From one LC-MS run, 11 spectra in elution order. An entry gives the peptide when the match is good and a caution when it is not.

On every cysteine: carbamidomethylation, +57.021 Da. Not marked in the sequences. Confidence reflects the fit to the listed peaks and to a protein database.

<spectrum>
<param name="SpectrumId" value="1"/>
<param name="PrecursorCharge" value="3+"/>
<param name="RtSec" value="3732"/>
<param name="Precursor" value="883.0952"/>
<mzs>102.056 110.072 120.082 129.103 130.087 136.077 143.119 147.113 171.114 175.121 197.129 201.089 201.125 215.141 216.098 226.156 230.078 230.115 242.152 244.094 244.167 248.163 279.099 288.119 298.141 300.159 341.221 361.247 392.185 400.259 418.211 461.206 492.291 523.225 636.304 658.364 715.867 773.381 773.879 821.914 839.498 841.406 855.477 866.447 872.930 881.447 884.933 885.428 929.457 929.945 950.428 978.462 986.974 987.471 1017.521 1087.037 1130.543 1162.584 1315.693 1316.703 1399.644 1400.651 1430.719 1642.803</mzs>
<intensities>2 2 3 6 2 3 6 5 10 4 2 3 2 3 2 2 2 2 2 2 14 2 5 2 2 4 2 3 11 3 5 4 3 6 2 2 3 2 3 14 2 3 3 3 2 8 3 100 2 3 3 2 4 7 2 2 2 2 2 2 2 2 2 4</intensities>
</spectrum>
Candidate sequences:
1) VAESSSIDNTPN[Deamidated]DVEAQRPVYEPK as its M+1 isotope (0.85)
Fragment annotation: 102.06 = imm E; 129.10 = y1-18; 130.09 = y1-17; 136.08 = imm Y; 143.12 = a2; 147.11 = y1; 171.11 = b2; 226.16 = y2-18; 244.17 = y2; 288.12 = AES internal; 300.16 = b3; 392.19 = VYE internal; 658.36 = y11^2; 715.87 = y12^2; 773.38 = y13^2; 773.88 = y13^2+i; 821.91 = y14^2; 929.46 = y16^2; 978.46 = y17-17^2; 986.97 = y17^2; 987.47 = y17^2+i; 1087.04 = y19^2; 1130.54 = y20^2; 1315.69 = y11; 1316.70 = y11+i; 1430.72 = y12; 1642.80 = y14

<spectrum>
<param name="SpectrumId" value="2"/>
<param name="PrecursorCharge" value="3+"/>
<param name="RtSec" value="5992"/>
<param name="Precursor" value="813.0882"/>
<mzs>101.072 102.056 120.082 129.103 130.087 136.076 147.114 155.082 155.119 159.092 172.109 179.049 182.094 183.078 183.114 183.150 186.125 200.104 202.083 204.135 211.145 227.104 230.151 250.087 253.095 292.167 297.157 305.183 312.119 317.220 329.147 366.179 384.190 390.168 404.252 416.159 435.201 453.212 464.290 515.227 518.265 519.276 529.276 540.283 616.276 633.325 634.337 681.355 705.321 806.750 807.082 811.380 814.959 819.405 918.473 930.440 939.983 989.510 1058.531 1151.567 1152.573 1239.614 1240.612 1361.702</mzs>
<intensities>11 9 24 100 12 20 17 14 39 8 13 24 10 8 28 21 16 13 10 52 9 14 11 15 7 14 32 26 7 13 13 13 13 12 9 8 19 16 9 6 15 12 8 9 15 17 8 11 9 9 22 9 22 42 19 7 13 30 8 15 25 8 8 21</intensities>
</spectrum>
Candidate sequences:
1) QAETKPEYKPLSDEVQEFIGK as its M+1 isotope (0.90)
Fragment annotation: 101.07 = a1; 102.06 = imm E; 120.08 = imm F; 129.10 = y1-18; 130.09 = y1-17; 136.08 = imm Y; 147.11 = y1; 172.11 = a2; 182.09 = b2-18; 183.08 = b2-17; 186.13 = y2-18; 200.10 = b2; 204.14 = y2; 312.12 = b3-17; 317.22 = y3; 329.15 = b3; 390.17 = PEY internal; 464.29 = y4; 518.27 = KPEY internal; 529.28 = b9-18^2; 540.28 = b5-18; 634.34 = b11-18^2; 681.36 = y12^2; 806.75 = p-18^3; 807.08 = p-17^3; 939.98 = y16^2; 1058.53 = b9-17; 1151.57 = y10; 1152.57 = y10+i; 1361.70 = y12

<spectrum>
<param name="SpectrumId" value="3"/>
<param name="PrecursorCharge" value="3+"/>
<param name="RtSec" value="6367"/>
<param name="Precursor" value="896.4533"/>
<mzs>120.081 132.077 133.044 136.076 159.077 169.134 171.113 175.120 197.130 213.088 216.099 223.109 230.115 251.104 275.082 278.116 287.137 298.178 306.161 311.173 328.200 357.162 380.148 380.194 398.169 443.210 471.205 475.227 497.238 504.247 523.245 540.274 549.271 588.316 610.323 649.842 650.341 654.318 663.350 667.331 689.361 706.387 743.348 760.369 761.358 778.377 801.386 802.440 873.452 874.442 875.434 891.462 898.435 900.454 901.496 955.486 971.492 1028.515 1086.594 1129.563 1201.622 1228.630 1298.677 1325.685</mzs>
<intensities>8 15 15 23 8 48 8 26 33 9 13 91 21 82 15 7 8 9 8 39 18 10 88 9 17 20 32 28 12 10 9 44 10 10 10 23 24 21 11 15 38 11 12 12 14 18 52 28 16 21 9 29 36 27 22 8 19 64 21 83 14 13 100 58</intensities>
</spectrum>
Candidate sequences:
1) LGTNYTQIPVNCPVTGAVFNPHMR as its M+1 isotope (0.99)
Fragment annotation: 120.08 = imm F; 133.04 = imm C(cam); 136.08 = imm Y; 159.08 = GT internal; 169.13 = PV-28 internal; 171.11 = b2; 175.12 = y1; 197.13 = PV internal; 216.10 = TN internal; 230.12 = TQ internal; 275.08 = NC internal; 278.12 = NY internal; 298.18 = PVT internal; 306.16 = y2; 311.17 = PVN internal; 357.16 = CPV internal; 471.21 = PVNC internal; 523.25 = y4-17; 540.27 = y4; 549.27 = b5; 654.32 = y5; 663.35 = y12^2; 667.33 = PVNCPV internal; 760.37 = b7-18; 761.36 = b7-17; 778.38 = b7; 801.39 = y6; 873.45 = b8-18; 874.44 = b8-17; 891.46 = b8; 900.45 = y7; 971.49 = y8; 1028.52 = y9; 1129.56 = y10; 1201.62 = b11; 1228.63 = y11; 1325.69 = y12

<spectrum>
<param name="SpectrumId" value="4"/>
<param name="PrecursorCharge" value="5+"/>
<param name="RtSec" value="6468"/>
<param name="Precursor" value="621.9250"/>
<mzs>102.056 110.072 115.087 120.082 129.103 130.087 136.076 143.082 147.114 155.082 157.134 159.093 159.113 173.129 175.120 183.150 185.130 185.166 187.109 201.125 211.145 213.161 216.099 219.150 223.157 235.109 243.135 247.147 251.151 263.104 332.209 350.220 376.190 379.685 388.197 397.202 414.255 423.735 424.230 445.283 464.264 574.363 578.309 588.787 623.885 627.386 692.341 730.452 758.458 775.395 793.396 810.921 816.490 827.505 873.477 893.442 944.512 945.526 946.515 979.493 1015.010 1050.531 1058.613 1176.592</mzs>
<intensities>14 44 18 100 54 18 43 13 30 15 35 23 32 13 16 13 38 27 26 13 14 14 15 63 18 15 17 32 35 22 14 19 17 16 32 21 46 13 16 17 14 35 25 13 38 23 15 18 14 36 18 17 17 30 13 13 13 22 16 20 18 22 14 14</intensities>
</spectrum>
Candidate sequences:
1) HLVNNNTVIAASGNFDHDKLADAIEANLK as its M+1 isotope (0.90)
Fragment annotation: 102.06 = imm E; 110.07 = imm H; 120.08 = imm F; 129.10 = y1-18; 130.09 = y1-17; 147.11 = y1; 216.10 = ASG internal; 223.16 = a2; 251.15 = b2; 332.21 = b3-18; 350.22 = b3; 388.20 = b7-18^2; 397.20 = b7^2; 445.28 = y4; 464.26 = b4; 578.31 = b5; 775.40 = b7-18; 793.40 = b7; 873.48 = y8; 944.51 = y9; 979.49 = y18^2; 1015.01 = y19^2; 1050.53 = y20^2

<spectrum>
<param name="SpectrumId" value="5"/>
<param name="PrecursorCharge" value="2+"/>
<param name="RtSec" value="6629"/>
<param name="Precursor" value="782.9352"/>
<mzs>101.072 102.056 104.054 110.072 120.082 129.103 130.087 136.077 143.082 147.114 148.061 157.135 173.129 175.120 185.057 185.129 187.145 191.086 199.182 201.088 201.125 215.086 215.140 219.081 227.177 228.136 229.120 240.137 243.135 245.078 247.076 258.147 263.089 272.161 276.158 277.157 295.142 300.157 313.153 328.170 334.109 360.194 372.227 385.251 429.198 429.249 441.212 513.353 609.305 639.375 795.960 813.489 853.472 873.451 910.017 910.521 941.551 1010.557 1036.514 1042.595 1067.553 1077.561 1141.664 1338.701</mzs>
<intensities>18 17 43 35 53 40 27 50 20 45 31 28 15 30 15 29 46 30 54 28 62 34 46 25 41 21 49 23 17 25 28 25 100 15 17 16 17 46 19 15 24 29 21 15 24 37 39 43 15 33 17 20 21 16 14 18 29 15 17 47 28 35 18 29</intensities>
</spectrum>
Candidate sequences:
1) LIASIASNAVDIVEK plus a sodium ion in place of a proton (+21.982 Da), site not determined (0.40)
Fragment annotation: 102.06 = imm E; 129.10 = y1-18; 130.09 = y1-17; 147.11 = y1; 199.18 = a2; 227.18 = b2; 258.15 = y2-18; 276.16 = y2; 385.25 = b4; 1067.55 = y10; 1077.56 = b11; 1338.70 = y13

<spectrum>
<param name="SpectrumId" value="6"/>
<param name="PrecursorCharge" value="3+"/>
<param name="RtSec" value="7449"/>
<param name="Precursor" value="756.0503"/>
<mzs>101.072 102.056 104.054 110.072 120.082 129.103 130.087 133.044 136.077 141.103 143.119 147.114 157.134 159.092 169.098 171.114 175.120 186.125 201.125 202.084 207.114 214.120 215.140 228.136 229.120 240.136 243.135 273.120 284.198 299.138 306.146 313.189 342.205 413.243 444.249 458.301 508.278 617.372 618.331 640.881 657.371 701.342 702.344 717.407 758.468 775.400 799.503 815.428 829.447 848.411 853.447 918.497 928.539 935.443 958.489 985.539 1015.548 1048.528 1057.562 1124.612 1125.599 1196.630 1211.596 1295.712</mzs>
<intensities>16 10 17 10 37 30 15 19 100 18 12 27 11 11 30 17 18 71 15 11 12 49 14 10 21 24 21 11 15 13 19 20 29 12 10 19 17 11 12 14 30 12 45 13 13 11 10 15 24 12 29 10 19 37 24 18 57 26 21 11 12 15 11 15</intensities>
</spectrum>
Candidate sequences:
1) VYQNLVMECLPSNLQSEIK as its M+1 isotope (0.80)
Fragment annotation: 101.07 = imm Q; 102.06 = imm E; 104.05 = imm M; 129.10 = y1-18; 130.09 = y1-17; 133.04 = imm C(cam); 136.08 = imm Y; 147.11 = y1; 299.14 = PSN internal; 508.28 = y9^2; 618.33 = b5; 717.41 = b6; 918.50 = y8; 1015.55 = y9

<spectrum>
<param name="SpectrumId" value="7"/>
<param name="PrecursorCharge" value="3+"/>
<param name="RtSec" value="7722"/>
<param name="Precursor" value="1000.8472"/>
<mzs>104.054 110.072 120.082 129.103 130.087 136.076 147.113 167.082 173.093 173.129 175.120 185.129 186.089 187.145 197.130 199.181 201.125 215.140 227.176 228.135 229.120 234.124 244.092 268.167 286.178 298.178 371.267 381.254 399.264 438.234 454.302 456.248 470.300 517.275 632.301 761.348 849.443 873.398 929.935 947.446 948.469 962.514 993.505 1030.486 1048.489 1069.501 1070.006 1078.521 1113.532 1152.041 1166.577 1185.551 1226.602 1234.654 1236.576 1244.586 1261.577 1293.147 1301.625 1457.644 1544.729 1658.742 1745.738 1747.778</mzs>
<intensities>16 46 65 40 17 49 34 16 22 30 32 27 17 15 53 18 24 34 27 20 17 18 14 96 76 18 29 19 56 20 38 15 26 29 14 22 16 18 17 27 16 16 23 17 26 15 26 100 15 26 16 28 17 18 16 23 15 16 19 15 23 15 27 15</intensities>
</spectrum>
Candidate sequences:
1) ITALLANFPSLISNSSGQHTSVEDENVR as its M+1 isotope (0.95)
Fragment annotation: 110.07 = imm H; 120.08 = imm F; 173.09 = TA internal; 173.13 = SL-28 internal; 175.12 = y1; 185.13 = AL internal; 186.09 = AN internal; 187.15 = a2; 197.13 = b2-18; 199.18 = LL-28 internal; 201.13 = SL internal; 215.14 = b2; 227.18 = LL internal; 229.12 = VE internal; 244.09 = EN internal; 268.17 = b3-18; 286.18 = b3; 298.18 = PSL internal; 371.27 = a4; 381.25 = b4-18; 399.26 = b4; 517.28 = y4; 632.30 = y5; 761.35 = y6; 873.40 = y16^2; 929.94 = y17^2; 947.45 = y8; 1030.49 = y9-18; 1048.49 = y9; 1069.50 = y20-18^2; 1070.01 = y20-17^2; 1078.52 = y20^2; 1152.04 = y21^2; 1185.55 = y10; 1244.59 = y23^2; 1457.64 = y13; 1658.74 = y15

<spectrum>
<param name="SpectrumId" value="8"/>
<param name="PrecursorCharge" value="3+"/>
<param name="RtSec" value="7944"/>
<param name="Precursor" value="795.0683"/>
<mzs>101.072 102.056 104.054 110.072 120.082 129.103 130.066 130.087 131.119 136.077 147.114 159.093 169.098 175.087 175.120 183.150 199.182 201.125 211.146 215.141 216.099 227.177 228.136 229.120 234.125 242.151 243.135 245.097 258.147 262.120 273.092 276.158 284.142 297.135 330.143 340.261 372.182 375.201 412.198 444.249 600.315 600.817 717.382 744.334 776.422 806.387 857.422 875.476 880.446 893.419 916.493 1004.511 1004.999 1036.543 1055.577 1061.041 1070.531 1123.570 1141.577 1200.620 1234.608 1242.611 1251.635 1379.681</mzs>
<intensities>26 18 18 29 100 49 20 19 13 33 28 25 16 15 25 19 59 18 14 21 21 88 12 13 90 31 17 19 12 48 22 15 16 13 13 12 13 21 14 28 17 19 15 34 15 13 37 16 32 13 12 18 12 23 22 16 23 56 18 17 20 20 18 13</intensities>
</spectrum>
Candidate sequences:
1) NFLEELKEHTANVLYENYR as its M+1 isotope (0.99)
Fragment annotation: 102.06 = imm E; 110.07 = imm H; 120.08 = imm F; 136.08 = imm Y; 175.12 = y1; 234.13 = a2; 245.10 = b2-17; 262.12 = b2; 375.20 = b3; 744.33 = y5; 857.42 = y6; 1004.51 = y16^2; 1061.04 = y17^2; 1070.53 = y8; 1123.57 = y9-18; 1141.58 = y9; 1242.61 = y10; 1379.68 = y11

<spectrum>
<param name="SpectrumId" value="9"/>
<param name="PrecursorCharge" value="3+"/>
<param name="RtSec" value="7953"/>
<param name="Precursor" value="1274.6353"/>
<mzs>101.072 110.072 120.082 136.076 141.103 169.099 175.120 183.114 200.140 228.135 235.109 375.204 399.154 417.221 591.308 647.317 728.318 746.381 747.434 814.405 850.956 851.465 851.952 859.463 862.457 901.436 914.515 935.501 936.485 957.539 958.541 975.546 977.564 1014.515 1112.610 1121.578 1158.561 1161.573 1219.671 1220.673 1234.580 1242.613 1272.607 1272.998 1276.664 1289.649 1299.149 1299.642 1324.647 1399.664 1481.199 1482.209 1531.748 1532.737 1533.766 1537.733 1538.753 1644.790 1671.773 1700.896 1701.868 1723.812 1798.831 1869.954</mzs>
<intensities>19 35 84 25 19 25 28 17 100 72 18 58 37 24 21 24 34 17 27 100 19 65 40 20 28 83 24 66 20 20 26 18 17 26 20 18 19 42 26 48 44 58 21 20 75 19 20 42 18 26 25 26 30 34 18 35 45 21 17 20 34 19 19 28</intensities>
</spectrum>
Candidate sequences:
1) NLFSGQVLYSQVPAYHENQINQQFLSPNWQNR as its M+2 isotope (0.99)
Fragment annotation: 101.07 = imm Q; 110.07 = imm H; 120.08 = imm F; 136.08 = imm Y; 141.10 = PA-28 internal; 169.10 = PA internal; 175.12 = y1; 200.14 = a2; 228.14 = b2; 235.11 = FS internal; 375.20 = b3; 417.22 = y3; 647.32 = b6; 746.38 = b7; 814.41 = y6; 859.46 = b8; 901.44 = y7; 1014.52 = y8; 1158.56 = y18^2; 1161.57 = y9; 1242.61 = y20^2; 1272.61 = y10-17; 1289.65 = y10; 1399.66 = y23^2; 1481.20 = y24^2; 1531.75 = y12; 1537.73 = y25^2

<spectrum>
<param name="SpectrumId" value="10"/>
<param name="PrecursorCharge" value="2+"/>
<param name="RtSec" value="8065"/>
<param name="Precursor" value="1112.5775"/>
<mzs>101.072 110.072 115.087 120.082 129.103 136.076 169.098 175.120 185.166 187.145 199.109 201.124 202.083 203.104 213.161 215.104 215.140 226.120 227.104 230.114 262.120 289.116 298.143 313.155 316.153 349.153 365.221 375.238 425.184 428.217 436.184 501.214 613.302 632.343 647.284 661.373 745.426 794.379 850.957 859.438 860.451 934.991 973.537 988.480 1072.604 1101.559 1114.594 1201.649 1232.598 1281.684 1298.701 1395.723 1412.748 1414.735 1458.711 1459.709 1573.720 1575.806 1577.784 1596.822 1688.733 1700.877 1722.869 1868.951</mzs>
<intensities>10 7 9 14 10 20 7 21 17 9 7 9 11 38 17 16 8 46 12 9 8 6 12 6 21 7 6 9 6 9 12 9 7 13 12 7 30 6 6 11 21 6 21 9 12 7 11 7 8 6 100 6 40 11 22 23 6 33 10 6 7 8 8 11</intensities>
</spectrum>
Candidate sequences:
1) VLSSNFYNPEVLDIQESLR as its M+1 isotope (0.98)
Fragment annotation: 101.07 = imm Q; 120.08 = imm F; 136.08 = imm Y; 175.12 = y1; 185.17 = a2; 199.11 = PE-28 internal; 201.12 = LS internal; 202.08 = SN internal; 213.16 = b2; 227.10 = PE internal; 262.12 = NF internal; 289.12 = SSN internal; 349.15 = SNF internal; 375.24 = y3; 425.18 = NFY internal; 436.18 = SSNF internal; 632.34 = y5; 745.43 = y6; 794.38 = b7-17; 860.45 = y7; 973.54 = y8; 1072.60 = y9; 1201.65 = y10; 1232.60 = b11-18; 1281.68 = y11-17; 1298.70 = y11; 1395.72 = y12-17; 1412.75 = y12; 1575.81 = y13; 1722.87 = y14

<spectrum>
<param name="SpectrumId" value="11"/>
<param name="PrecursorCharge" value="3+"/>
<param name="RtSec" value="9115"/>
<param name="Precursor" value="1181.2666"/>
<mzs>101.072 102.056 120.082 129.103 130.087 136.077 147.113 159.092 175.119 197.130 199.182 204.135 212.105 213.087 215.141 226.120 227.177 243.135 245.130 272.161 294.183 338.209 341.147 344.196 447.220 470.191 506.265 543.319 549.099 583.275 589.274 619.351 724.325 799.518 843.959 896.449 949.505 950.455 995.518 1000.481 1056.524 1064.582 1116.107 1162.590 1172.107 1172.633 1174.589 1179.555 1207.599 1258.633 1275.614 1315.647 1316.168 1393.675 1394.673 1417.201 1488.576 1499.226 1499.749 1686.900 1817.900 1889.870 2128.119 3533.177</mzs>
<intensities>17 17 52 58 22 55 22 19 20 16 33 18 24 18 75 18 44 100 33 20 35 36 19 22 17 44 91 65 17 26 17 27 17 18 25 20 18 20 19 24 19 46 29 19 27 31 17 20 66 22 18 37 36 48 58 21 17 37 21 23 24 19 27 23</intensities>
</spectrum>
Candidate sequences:
1) ELLSTYGFDGDN[Deamidated]TPVIMGSALMALEDKKPEIGK as its M+1 isotope (0.75)
2) ELLSTYGFDGDNTPVIMGSALMALEDKKPEIGK as its M+2 isotope (0.15)
Either deamidation, or the instrument picked a heavier isotope.
Fragment annotation (first sequence): 102.06 = a1; 120.08 = imm F; 129.10 = y1-18; 130.09 = y1-17; 136.08 = imm Y; 147.11 = y1; 204.14 = y2; 215.14 = a2; 243.14 = b2; 272.16 = y5^2; 338.21 = b3-18; 543.32 = y5; 799.52 = y7; 843.96 = y16^2; 1172.11 = y22^2; 1315.65 = y25^2; 1499.23 = y28^2; 1499.75 = b28^2; 1686.90 = y16

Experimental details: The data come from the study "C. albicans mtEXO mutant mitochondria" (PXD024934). This sample is of Candida albicans origin. Isolated mitochondria; filter-aided sample preparation with trypsin digestion on 30 kDa spin filters; LC-MS/MS on an LTQ Orbitrap Elite. Sample details: material: isolated mitochondria; extract: FASP trypsin digest. The protease used was trypsin. The measurements used LTQ Orbitrap Elite as the mass spectrometer and HCD for fragmentation.